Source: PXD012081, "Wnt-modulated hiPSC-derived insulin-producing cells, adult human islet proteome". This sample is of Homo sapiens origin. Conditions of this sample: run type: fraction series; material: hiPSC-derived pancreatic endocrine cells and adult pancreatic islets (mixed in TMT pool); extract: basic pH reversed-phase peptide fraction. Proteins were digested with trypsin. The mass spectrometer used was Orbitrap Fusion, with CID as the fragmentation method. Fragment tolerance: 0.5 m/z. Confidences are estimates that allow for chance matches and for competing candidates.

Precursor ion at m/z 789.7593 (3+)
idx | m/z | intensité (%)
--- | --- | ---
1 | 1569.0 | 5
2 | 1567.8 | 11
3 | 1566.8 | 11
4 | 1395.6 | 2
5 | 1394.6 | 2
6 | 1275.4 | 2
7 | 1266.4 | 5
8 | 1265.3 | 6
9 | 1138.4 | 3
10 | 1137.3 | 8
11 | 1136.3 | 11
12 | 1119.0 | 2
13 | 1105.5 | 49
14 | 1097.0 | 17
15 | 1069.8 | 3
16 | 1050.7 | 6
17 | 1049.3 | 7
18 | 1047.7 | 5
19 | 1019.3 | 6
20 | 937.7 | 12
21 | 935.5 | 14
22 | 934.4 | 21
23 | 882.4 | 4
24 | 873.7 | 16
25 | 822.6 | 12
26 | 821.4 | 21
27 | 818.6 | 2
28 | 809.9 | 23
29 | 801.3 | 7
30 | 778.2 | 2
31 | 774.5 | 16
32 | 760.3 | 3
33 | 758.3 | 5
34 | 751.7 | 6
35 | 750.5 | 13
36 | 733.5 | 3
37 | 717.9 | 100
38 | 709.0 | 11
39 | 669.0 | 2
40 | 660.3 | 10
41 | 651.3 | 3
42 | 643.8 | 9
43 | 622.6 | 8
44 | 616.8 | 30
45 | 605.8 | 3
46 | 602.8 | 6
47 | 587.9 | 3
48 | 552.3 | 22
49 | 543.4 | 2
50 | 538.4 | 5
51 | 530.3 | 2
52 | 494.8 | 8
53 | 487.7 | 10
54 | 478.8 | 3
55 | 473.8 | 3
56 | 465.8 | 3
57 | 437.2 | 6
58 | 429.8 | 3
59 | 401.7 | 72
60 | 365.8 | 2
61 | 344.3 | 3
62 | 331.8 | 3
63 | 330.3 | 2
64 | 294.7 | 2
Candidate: (+229.16)-K(+229.16)VDATEESDLAQQYGVR (confident, 99%)
Monoisotopic mass: 2366.2483 Da | Precursor error: +3.3 ppm | Matched intensity: 51% | Cleavages seen: 13 of 16 | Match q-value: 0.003 | Species: Homo sapiens | Precursor neutral mass: 2366.256 Da | Specificity: one end was not made by the enzyme
Peak assignments:
b3^2+	401.7
b5^2+	487.7
b6^2+	552.3
b7^2+	616.8
y5	622.6
b8^2+	660.3
y6-NH3	733.5
y6	750.5
b11^2+	809.9
y7	821.4
y7 isotope	822.6
b12^2+	873.7
y8	934.4
y8 isotope	935.5
b13^2+	937.7
b14^2+	1019.3
b15^2+	1047.7
b16^2+	1097.0
y12	1394.6
y12 isotope	1395.6
y14	1566.8
y14 isotope	1567.8